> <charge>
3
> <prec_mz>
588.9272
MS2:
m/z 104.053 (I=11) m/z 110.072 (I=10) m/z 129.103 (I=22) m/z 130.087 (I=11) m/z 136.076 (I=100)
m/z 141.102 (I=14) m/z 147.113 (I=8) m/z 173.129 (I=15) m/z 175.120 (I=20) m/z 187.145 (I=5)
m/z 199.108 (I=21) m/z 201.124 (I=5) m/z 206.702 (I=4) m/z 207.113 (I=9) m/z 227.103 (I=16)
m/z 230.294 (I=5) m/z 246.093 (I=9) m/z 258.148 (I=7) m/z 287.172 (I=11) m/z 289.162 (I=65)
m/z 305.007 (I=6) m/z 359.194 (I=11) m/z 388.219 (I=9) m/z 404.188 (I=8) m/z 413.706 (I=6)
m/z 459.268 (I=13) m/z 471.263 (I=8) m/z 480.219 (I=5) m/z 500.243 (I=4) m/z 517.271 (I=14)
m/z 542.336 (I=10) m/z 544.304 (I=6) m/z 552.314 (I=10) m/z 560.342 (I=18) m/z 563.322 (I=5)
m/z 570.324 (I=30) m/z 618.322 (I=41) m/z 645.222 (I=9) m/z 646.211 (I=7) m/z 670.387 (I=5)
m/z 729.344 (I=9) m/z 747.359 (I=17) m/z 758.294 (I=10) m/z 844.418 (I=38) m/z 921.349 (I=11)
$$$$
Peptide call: MM[Oxidation]NHDLYPETIDNR (prob. 50%); or M[Oxidation]MNHDLYPETIDNR (prob. 45%)
Organism: Bacillus subtilis
Interpreted peaks under the best match: 175.120: y1 +R | 289.162: y2 +N | 404.188: y3 +D | 517.271: y4 +I | 618.322: y5 +T | 747.359: y6 +E | 844.418: y7 +P | 645.222: b5 | 758.294: b6 +L | 921.349: b7 +Y | 500.243: y4-17 | 729.344: y6-18 | 413.706: y7-18(2+) | 199.108: internal PE-28 | 227.103: internal PE | 480.219: internal NHDL | 104.053: immonium M | 110.072: immonium H | 136.076: immonium Y

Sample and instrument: Sample source (organism): Bacillus subtilis subsp. subtilis str. 168. Conditions of this sample: strain: 168. Proteins were digested with trypsin. Acquisition instrument: Q Exactive.